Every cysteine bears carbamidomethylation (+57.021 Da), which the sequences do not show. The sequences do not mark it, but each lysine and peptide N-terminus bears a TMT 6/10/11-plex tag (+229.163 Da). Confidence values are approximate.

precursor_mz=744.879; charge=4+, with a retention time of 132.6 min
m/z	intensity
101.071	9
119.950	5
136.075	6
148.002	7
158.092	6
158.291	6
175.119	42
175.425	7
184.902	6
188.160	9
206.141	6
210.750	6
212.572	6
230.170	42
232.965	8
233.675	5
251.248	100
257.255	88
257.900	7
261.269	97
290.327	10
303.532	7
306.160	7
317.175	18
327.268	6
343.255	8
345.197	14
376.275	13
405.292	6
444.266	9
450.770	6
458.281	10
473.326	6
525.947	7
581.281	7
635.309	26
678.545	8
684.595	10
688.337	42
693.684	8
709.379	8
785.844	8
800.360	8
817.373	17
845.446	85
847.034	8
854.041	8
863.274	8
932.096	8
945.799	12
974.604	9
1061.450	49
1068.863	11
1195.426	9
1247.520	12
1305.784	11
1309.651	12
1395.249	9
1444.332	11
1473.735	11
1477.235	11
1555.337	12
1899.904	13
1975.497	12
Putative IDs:
- DVEDEEDWIREKEPIASSTNR (prob. 90%)
Modified residues: only the fixed ones; Formula: C121[13C]8H204N32[15N]2O46; Matched intensity: 33%; Protein's organism: Mytilus galloprovincialis; Precursor neutral mass: 2975.487 Da; Residues whose order the peaks leave open: E3-D4, E6-D7, I9-E13, P14-I15, A16-N20
Annotated peaks: y1-NH3 = 158.092; y1 = 175.119; tag ion = 230.170; b1 = 345.197; b2 = 444.266; y6 = 635.309; b4 = 688.337; b5 = 817.373; y8 = 845.446; b7 = 1061.450; b8 = 1247.520

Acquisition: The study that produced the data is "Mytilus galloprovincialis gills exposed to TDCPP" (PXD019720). Derived from Mytilus galloprovincialis. Sample details: run type: fraction series; material: gills; mixed conditions: control, solvent control (acetone) and TDCPP 10 µg/L at 7 and 28 days; extract: high pH reversed-phase peptide fraction; fraction: fraction 2. Enzyme used for proteolysis: trypsin. The peptides were measured on LTQ Orbitrap Elite.